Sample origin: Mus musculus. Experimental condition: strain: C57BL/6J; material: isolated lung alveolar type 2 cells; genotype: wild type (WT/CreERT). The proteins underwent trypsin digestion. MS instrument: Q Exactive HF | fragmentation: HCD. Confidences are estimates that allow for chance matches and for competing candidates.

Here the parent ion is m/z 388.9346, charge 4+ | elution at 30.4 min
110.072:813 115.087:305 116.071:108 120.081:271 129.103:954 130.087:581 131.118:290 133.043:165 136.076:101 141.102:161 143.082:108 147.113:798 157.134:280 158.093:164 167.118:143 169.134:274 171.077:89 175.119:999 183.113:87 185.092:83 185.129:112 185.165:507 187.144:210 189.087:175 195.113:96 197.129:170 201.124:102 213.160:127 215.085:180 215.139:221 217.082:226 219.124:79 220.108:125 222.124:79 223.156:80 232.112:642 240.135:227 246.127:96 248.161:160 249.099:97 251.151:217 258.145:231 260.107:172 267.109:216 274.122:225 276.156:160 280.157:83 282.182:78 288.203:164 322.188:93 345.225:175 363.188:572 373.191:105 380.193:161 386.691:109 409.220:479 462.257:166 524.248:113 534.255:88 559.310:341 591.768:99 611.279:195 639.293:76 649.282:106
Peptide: AALDDRYHSDFSR - secure, 99%
Modified residues: none | Monoisotopic mass: 1551.7066 Da | Precursor error: +1.7 ppm | Cleavages seen: 8 of 12 | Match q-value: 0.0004 | From protein: Scaffold attachment factor B1 (Safb, D3YXK2) | Residues: 752-764 | Protein's organism: Mus musculus
Ions assigned:
ion	m/z
y1	175.119
H immonium	110.072
y3	409.220
a2	115.087
F immonium	120.081
y5	611.279
y1-NH3	158.093
y4	524.248
b2	143.082
y10^2	649.282
Y immonium	136.076
y9^2	591.768
y8^2	534.255